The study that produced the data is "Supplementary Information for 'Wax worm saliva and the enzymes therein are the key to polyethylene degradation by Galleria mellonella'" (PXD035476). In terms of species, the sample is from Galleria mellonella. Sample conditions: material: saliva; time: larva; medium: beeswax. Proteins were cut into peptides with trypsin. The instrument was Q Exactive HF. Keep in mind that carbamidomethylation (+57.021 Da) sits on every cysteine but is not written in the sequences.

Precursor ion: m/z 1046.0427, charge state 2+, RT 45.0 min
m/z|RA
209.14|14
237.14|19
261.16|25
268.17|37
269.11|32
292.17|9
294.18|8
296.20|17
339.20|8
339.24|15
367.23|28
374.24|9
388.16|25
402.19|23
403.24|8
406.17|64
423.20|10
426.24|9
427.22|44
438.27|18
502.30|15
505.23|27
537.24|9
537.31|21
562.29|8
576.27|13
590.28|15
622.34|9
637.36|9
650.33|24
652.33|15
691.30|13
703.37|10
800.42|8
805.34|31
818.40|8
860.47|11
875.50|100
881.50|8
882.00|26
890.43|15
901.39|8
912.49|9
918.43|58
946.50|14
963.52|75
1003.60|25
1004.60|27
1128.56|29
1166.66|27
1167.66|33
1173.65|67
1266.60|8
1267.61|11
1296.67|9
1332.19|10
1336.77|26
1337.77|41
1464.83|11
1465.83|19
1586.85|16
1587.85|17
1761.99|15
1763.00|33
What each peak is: 261.16 is y2 | 374.24 is y3 | 537.31 is y4 | 652.33 is y5 | 963.52 is y8 | 1173.65 is y10 | 1586.85 is y14 | 269.11 is b2 | 406.17 is b3 | 505.23 is b4 | 576.27 is b5 | 691.30 is b6 | 805.34 is b7 | 918.43 is b8 | 1128.56 is b10 | 388.16 is b3-H2O | 901.39 is b8-NH3 | 890.43 is a8 | 423.20 is internal HVAD | 427.22 is internal PTLD | 438.27 is internal NIPI | 590.28 is internal PTLDY | 637.36 is internal PIPTLD | 703.37 is internal PTLDYL | 1587.85 is y14 isotope
Interpretation: MHHVADNIPIPTLDYLNK (99%)
Molecular formula: C94H147N25O27S
Theoretical neutral mass: 2090.0619 Da
Error: +4.3 ppm
Bond coverage: 12 of 17
Observed mass: 2090.071 Da
Stretches of unproven order: M1-H2, P9-I10, P11-L13, N17-K18